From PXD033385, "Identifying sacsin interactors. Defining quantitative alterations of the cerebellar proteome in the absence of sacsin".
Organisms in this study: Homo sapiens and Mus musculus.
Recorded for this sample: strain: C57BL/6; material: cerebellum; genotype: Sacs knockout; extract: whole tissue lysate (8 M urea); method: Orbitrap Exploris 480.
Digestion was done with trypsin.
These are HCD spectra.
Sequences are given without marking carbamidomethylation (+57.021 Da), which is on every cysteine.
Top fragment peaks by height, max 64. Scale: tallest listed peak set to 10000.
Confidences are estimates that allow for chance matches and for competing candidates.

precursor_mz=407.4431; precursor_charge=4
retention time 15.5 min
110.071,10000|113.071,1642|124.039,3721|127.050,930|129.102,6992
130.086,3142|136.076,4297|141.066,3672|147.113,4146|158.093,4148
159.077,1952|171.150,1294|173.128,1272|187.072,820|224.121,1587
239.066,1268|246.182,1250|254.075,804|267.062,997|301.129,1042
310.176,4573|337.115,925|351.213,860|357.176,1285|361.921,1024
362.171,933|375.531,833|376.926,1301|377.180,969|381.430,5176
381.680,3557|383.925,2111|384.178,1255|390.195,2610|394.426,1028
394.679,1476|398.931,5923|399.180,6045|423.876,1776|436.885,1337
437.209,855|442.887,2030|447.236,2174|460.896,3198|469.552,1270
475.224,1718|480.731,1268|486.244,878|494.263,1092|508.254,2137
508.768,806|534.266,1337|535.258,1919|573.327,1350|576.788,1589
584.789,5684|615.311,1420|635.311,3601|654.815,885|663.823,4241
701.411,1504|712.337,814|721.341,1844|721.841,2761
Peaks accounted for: 110.071 is immonium H, 129.102 is y1-H2O, 130.086 is y1-NH3, 136.076 is immonium Y, 141.066 is int. GT-H2O, 147.113 is y1, 158.093 is a2, 159.077 is int. GT, 187.072 is int. AD, 224.121 is y3++, 301.129 is int. HY, 310.176 is y2, 357.176 is y8+++, 390.195 is y9+++, 423.876 is y10+++, 442.887 is y11+++, 447.236 is y3, 534.266 is int. VRYD, 535.258 is y8++, 584.789 is y9++, 635.311 is y5, 654.815 is y11-H2O++, 663.823 is y11++, 712.337 is y12-H2O++, 721.341 is y12++, 721.841 is y12++ M+1
Sequences that fit:
* NADGTVRYDSTHYK | confident
PTMs: none
Theoretical neutral mass: 1625.7434 Da
Matched intensity: 54%
Protein: Aldo-keto reductase family 1 member A1 (Akr1a1, Q9JII6)